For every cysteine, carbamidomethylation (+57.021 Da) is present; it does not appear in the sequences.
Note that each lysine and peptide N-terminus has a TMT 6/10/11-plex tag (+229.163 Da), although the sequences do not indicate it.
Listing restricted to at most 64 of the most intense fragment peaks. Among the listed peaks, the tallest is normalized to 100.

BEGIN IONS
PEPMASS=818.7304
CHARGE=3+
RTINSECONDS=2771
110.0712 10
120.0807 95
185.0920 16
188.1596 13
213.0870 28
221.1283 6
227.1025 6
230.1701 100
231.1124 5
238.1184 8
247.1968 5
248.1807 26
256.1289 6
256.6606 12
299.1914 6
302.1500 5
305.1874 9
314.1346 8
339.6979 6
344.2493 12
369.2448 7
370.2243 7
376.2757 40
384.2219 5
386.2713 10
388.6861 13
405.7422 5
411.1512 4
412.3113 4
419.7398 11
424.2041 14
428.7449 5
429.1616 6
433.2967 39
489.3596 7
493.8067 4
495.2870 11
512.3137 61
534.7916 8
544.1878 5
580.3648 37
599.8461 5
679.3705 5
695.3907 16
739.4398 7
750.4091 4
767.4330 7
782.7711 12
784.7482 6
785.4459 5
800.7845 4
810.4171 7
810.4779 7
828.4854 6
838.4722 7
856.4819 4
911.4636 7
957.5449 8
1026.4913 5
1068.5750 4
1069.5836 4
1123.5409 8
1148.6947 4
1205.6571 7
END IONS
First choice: RGS[+79.9663]PSAAFTFPDTDDFGK (98%)
PTMs: phosphorylation on S3 | Formula: C101[13C]8H163N24[15N]2O36P | Precursor mass error: +1.0 ppm | Matched intensity: 70% | Backbone bonds with an ion: 9 of 17 | Taxon: Homo sapiens
Ions assigned:
376.2757,y1
433.2967,y2
580.3648,y3
695.3907,y4
810.4171,y5
911.4636,y6
1026.4913,y7
1123.5409,y8
386.2713,b1
512.3137,b3-H3PO4
256.6606,b3-H3PO4++
305.1874,b4-H3PO4++
388.6861,b5-H2O++
767.4330,b6-H3PO4
384.2219,b6-H3PO4++
424.2041,b6-H2O++
838.4722,b7-H3PO4
419.7398,b7-H3PO4++
185.0920,int(PS)
213.0870,int(PD)
238.1184,int(PSA-H2O)
256.1289,int(PSA)
314.1346,int(PDT)
429.1616,int(PDTD)
544.1878,int(PDTDD)
120.0807,F immonium
230.1701,cleaved tag

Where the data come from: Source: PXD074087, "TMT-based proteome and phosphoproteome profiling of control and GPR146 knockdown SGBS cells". The sample material stems from Homo sapiens. Recorded for this sample: strain: SGBS; material: preadipocyte cells; extract: TiO2-enriched phosphopeptides; multiplexed conditions: control and GPR146 knockdown, 3 replicates each. Proteins were subjected to digestion with trypsin. Instrument: Orbitrap Fusion Lumos, HCD.